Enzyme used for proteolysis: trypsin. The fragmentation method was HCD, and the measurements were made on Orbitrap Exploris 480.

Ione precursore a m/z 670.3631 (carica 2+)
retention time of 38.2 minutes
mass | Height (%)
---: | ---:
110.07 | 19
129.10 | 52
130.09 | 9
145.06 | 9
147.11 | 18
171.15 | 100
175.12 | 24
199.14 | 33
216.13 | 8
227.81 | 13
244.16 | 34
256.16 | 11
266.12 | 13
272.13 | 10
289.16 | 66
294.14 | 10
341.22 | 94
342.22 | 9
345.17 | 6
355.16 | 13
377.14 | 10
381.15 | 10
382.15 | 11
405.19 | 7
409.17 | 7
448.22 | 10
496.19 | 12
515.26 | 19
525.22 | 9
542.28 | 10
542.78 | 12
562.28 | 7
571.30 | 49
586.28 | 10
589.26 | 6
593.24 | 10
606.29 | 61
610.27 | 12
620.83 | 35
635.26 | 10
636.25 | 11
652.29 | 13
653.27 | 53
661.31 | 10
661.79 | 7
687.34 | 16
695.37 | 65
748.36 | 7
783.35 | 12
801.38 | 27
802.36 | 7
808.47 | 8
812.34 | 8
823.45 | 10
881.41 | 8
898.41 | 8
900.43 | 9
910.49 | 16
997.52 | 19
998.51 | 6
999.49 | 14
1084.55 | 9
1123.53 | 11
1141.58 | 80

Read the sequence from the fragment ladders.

Since the precursor at m/z 670.3631 has charge 2+, its neutral mass is 1338.712 Da.

For the y series, read from the C-terminus and start from water plus a proton (19.018):
y1 147.11: +128.09 = K
y2 244.16: +97.05 = P
y3 341.22: +97.06 = P
y? 695.37: +354.15 = a gap, not read here
y? 823.45: +128.08 = K
y? 910.49: +87.04 = S
y? 997.52: +87.03 = S
y? 1084.55: +87.03 = S
y? 1141.58: +57.03 = G
Spacing between the final y ion and MH+: 198.14 = maybe V + V

Series: b; read from: N-terminus; start: a proton (1.007):
b2 199.14: +198.13 = maybe V + V
b3 256.16: +57.02 = G
b? 999.49: +743.33 = a gap, not read here
Spacing between the final b ion and MH+ minus water: 322.22 = a gap, not read here

The steps fix [198.13]GSSSK[354.15]PPK, where a mass stands for residues that they leave open.

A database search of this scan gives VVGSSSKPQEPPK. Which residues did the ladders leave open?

VV accounts for the 198.13 gap (calc. 198.137).
PQE accounts for the 354.15 gap (calc. 354.154).
Total: 1338.714 Da calculated, 1338.712 Da from the precursor.

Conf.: near certain
Peak annotations: y1 +K 147.11, y2 +P 244.16, y3 +P 341.22, y6 +PQE 695.37, y7 +K 823.45, y8 +S 910.49, y9 +S 997.52, y10 +S 1084.55, y10^2 542.78, y11 +G 1141.58, y11^2 571.30, y12^2 +V 620.83, b2 +VV 199.14, b3 +G 256.16, b10 999.49, y1-H2O 129.10, y1-NH3 130.09, y11-H2O^2 562.28, a2 171.15, GS internal 145.06, SK internal 216.13, PQE internal 355.16